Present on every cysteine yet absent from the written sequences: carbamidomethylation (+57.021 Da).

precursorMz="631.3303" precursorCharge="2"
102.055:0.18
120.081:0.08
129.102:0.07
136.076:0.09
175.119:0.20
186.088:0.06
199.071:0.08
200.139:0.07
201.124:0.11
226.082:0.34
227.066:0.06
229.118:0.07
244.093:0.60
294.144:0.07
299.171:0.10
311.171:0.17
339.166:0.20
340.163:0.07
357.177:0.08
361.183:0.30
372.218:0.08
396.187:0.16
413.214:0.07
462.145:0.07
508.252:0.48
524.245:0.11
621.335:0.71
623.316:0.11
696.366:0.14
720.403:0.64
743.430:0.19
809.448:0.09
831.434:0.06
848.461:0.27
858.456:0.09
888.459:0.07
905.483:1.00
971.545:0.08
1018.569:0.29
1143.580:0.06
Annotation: 175.119 is y1+, 361.183 is y3+, 508.252 is y4+, 621.335 is y5+, 311.171 is y5++, 720.403 is y6+, 848.461 is y7+, 905.483 is y8+, 1018.569 is y9+, 244.093 is b2+, 357.177 is b3+, 831.434 is y7-NH3+, 888.459 is y8-NH3+, 226.082 is b2-H2O+, 227.066 is b2-NH3+, 339.166 is b3-H2O+, 396.187 is b4-H2O+, 524.245 is b5-H2O+, 623.316 is b6-H2O+, 102.055 is a1+, 186.088 is internal-GQ, 299.171 is internal-LGQ, 413.214 is internal-NLGQ, 120.081 is immonium F
Putative IDs:
#1 ENLGQVLFGER - confident, 99%
Modifications: none; Molecular formula: C55H88N16O18; Calculated mass: 1260.6463 Da; Precursor mass error: -0.2 ppm; Share of listed intensity explained: 82%; Protein: Transmembrane 9 superfamily member 2 (TM9SF2, Q99805); Residues: 94-104; Organism: Homo sapiens; Order not fixed by the main ion series: E1-N2, G9-E10

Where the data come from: Organism of origin: Homo sapiens. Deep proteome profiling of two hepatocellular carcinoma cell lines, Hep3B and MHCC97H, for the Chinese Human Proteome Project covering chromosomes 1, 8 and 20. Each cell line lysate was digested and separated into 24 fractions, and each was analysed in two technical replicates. Recorded for this sample: run type: fraction series; strain: Hep3B; material: cells; health: hepatocellular carcinoma; method: Q Exactive, data-dependent LC-MS/MS; fraction: fraction 8. Fragmentation was done with HCD.